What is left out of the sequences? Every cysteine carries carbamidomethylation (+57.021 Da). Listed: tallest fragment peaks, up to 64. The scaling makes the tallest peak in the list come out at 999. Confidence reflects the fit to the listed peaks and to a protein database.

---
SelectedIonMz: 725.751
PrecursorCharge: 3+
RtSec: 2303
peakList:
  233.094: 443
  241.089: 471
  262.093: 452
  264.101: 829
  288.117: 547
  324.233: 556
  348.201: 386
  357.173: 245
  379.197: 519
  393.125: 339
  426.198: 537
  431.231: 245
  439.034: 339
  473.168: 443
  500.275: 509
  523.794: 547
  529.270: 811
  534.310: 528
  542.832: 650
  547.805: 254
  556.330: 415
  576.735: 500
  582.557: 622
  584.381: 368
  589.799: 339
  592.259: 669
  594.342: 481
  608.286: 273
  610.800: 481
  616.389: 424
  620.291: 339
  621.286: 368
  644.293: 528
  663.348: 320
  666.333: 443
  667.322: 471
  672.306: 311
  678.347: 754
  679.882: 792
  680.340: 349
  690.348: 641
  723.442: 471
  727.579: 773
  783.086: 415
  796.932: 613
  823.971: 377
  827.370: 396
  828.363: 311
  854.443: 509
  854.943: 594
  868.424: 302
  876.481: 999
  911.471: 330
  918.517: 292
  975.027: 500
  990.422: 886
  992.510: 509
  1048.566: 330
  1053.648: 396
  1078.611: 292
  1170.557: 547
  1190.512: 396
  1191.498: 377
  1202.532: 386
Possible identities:
  LIKLDSATSSLGIPLHPGAER (90%)
PTMs: none; Formula: C96H163N27O30; Bonds covered: 7 of 20; Protein: 31 kDa immunogenic protein (bcsP31, P0A3T3); Residues: 300-320; Species: Brucella abortus; Neutral mass: 2174.231 Da
Explained peaks: 348.201 -> int. PLH | 500.275 -> b10-NH3^2 | 523.794 -> y10^2 | 529.270 -> y5 | 556.330 -> b11-H2O^2 | 666.333 -> y6 | 723.442 -> b7-H2O | 796.932 -> y16^2 | 823.971 -> b16^2 | 854.443 -> y17^2 | 854.943 -> y17^2 iso1 | 876.481 -> y8 | 975.027 -> y19^2

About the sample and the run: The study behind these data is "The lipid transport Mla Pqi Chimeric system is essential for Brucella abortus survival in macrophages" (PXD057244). The sample analysed here came from Brucella abortus. Conditions of this sample: material: cell lysate; extract: Strep-tag affinity pull-down of MpcA (MagStrep XT beads). The protease here was trypsin. Which instrument? timsTOF Pro.